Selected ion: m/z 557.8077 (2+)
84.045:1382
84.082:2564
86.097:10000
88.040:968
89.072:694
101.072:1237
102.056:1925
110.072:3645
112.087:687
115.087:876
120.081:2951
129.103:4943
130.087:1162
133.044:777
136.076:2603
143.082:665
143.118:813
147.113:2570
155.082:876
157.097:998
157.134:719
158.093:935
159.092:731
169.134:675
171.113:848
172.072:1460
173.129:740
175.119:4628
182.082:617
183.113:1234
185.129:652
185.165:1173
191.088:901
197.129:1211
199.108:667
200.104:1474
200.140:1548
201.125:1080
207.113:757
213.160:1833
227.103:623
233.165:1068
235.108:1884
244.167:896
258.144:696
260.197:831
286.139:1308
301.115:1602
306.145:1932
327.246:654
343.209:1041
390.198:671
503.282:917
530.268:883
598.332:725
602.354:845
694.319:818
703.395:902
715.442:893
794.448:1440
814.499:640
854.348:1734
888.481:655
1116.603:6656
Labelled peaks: 84.045 is E-18 immonium; 84.082 is K-17 immonium; 86.097 is L/I immonium; 102.056 is E immonium; 129.103 is y1-18; 130.087 is y1-17; 147.113 is y1; 172.072 is b2; 200.140 is y2-18; 201.125 is y2-17; 286.139 is GEV internal; 301.115 is b3; 503.282 is y5; 602.354 is y6; 715.442 is y7; 814.499 is y8
Best match: NGEVLVGEVAK
Chance of being right: 99%
PTMs: none | Formula: C48H83N13O17 | Mass error: -1.9 ppm | Explained intensity: 36% | Bonds covered: 6 of 10 | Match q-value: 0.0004 | From protein: Chaperone protein DnaK (dnaK1, A0ABY3Z805) | Position in protein: 45-55 | Organism: Streptomyces rimosus | Neutral mass: 1113.601 Da | Order taken from the database: N1-G2, G7-A10

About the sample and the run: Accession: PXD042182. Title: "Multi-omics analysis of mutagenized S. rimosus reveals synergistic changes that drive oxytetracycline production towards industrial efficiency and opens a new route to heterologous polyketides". organism=Streptomyces rimosus subsp. rimosus. Experimental condition: material: cells. Protease: trypsin. Data were collected on Q Exactive HF. These are deconvoluted peaks, so an ion of higher charge, the precursor included, can appear at its 1+ m/z.